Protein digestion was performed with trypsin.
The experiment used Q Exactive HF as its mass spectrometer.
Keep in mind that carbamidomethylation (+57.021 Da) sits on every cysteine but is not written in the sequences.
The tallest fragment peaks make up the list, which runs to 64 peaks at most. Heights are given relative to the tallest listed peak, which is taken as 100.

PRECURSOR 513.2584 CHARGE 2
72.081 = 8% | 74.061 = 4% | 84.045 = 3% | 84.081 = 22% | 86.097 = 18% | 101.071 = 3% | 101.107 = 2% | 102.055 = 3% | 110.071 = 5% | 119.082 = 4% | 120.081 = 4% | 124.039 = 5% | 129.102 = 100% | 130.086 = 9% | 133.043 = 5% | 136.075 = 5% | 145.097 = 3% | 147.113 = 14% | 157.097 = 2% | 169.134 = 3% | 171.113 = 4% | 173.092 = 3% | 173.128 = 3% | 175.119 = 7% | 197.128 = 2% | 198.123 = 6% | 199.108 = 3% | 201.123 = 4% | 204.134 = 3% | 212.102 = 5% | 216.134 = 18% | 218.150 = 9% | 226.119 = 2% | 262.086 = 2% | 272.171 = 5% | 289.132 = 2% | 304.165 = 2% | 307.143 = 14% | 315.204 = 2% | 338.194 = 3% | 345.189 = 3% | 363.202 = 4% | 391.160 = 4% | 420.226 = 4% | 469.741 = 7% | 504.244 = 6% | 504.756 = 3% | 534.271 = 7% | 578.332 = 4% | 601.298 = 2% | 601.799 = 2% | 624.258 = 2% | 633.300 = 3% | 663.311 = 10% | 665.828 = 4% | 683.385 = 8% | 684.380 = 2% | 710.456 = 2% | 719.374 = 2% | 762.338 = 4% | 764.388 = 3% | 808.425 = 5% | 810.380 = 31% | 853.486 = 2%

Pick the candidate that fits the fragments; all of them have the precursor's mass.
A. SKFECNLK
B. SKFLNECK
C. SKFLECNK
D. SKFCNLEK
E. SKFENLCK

SKFENLCK, candidate E. The number of matched b and y ions is 7 for A, 8 for B, 6 for C, 6 for D and 10 for E.

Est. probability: 0.99
Peak identities: 84.045: imm(E-H2O) | 84.081: imm(K-NH3) | 86.097: imm(L/I) | 101.107: imm(K) | 102.055: imm(E) | 120.081: imm(F) | 129.102: y1-H2O | 130.086: y1-NH3 | 133.043: imm(C(cam)) | 147.113: y1 | 198.123: b2-H2O | 199.108: b2-NH3 | 216.134: b2 | 289.132: y2-H2O | 307.143: y2 | 345.189: b3-H2O | 363.202: b3 | 391.160: int. FEN | 420.226: y3 | 469.741: y7(2+) | 504.244: int. FENL | 534.271: y4 | 663.311: y5 | 719.374: b6 | 810.380: y6